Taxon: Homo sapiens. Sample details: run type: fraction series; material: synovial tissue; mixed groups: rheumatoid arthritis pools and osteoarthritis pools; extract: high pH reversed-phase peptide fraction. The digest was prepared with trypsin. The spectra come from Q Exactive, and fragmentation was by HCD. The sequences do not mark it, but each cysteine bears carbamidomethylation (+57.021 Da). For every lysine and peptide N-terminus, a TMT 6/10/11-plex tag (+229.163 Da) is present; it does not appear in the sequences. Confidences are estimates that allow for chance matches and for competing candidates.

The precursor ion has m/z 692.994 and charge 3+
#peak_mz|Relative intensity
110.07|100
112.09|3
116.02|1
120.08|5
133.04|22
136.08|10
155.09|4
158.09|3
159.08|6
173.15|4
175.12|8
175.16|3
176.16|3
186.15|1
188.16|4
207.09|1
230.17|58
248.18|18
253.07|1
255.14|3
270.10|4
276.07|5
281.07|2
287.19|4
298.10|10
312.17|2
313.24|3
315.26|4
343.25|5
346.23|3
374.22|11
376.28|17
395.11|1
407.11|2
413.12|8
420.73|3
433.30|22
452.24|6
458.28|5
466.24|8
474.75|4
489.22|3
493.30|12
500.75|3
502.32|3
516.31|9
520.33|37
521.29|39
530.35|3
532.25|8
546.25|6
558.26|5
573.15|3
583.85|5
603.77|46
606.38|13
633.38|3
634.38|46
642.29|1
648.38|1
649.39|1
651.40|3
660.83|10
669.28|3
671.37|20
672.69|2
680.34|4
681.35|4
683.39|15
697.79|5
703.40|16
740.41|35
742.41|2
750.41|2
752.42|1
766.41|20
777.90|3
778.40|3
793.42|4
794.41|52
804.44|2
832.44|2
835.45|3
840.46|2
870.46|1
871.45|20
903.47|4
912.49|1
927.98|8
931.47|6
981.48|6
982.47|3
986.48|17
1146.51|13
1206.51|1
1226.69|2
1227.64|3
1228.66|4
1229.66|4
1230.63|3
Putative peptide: GSFICHCDMGYSGK (99%)
Modified residues: only the fixed ones
Monoisotopic mass: 2075.9633 Da
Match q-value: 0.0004
From protein: Fibrillin-1 (FBN1, P35555)
Stretches of unproven order: none
Interpreted peaks:
imm. H 110.07
imm. F 120.08
imm. C(cam) 133.04
imm. Y 136.08
intact tag 230.17
CH-CO internal 270.10
CD internal 276.07
b1 287.19
CH internal 298.10
a2 346.23
b2 374.22
y1 376.28
CDM internal 407.11
HCD internal 413.12
y2 433.30
b6++ 466.24
a3 493.30
y3-H2O 502.32
y3 520.33
b3 521.29
b7++ 546.25
CHCD internal 573.15
b8++ 603.77
a4 606.38
b4 634.38
y9++ 642.29
b9++ 669.28
y4 683.39
b10++ 697.79
y5 740.41
a5 766.41
b5 794.41
y6 871.45
a6 903.47
b6 931.47
y7 986.48
y8 1146.51